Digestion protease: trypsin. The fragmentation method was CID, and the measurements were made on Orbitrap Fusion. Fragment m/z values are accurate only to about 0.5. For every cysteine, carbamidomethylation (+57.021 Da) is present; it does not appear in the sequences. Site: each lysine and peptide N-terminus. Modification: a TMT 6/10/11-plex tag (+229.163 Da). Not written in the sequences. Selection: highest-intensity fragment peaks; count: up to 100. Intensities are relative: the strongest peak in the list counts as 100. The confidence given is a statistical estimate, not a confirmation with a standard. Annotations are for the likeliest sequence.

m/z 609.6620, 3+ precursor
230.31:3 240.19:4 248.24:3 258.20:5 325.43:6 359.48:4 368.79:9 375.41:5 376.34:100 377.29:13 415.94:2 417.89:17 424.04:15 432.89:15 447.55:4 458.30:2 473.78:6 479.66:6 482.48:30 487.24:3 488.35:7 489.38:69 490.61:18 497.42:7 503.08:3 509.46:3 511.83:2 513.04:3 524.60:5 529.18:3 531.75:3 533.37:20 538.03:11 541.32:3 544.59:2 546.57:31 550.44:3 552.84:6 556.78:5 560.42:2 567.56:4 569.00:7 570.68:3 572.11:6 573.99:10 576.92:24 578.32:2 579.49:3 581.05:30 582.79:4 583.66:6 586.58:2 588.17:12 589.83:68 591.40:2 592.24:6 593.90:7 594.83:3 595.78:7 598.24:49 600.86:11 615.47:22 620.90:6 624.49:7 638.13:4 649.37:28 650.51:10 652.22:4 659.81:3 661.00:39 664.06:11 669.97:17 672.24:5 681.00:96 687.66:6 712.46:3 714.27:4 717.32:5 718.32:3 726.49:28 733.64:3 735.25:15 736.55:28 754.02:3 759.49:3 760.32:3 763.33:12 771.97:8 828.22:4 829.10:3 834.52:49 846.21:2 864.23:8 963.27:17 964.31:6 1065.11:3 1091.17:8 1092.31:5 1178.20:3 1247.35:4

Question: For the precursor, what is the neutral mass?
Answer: 1825.964 Da; that is (m/z − 1.00728) times 3.

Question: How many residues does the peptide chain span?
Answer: Length: 11 residues.

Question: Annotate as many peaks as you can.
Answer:
376.34 y_1+ +K
489.38 y_2+ +I
649.37 y_3+ +C
736.55 y_4+ +S
368.79 y_4++
432.89 y_5++ +Q
497.42 y_6++ +E
458.30 b_2+ +ID
735.25 b_4+ +YN
834.52 b_5+ +V
417.89 b_5++
963.27 b_6+ +E
482.48 b_6++
546.57 b_7++ +Q
589.83 b_8++ +S
669.97 b_9++ +C
726.49 b_10++ +I
581.05 b_8-H2O++
661.00 b_9-H2O++
377.29 y_1+ iso1
650.51 y_3+ iso1
964.31 b_6+ iso1

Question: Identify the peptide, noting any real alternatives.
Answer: IDYNVEQSCIK (0.99)

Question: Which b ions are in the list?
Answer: b2, b4, b5, b6, b7, b8, b9 and b10.

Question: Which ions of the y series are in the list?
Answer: y1, y2, y3, y4, y5 and y6.